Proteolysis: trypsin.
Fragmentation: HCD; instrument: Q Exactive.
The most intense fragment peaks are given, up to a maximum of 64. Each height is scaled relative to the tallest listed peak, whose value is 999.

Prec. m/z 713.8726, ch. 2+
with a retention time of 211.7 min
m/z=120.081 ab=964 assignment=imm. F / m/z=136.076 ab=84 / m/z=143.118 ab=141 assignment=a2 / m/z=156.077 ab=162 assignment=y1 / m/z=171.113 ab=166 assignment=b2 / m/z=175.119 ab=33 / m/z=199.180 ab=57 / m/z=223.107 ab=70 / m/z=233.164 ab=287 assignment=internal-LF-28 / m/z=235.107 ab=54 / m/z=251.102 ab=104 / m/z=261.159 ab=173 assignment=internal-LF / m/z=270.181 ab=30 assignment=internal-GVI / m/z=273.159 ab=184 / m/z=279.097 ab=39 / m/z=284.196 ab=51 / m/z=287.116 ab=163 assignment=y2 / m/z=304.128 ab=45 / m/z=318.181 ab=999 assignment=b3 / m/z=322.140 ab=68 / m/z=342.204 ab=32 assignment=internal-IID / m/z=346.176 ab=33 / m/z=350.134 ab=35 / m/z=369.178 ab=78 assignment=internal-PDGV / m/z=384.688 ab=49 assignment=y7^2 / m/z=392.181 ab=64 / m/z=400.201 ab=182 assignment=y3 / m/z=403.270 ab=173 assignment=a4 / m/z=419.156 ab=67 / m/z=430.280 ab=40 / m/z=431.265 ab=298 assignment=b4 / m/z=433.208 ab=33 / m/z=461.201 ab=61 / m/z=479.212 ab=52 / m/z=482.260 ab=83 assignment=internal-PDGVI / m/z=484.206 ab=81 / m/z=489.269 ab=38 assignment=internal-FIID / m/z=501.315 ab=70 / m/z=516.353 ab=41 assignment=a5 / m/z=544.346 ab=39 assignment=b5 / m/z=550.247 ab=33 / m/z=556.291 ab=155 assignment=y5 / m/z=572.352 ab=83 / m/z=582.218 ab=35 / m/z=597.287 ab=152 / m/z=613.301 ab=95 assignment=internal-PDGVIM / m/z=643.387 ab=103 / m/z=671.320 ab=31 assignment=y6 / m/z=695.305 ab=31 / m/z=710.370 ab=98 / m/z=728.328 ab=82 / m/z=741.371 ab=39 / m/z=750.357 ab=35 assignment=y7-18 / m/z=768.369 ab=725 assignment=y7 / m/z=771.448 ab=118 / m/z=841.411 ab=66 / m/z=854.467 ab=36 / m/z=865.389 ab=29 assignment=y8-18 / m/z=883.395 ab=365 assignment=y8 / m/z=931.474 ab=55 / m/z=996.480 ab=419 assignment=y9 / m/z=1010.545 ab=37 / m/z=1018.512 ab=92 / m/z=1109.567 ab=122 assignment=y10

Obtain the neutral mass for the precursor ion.
The neutral mass is 1425.731 Da, from (m/z − 1.00728) × 2.

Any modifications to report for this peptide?
No.

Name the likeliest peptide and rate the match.
GLFIIDPDGVIMH
Probability: 99%

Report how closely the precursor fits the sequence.
The deviation from the calculated m/z of 713.8736 is -1.4 ppm.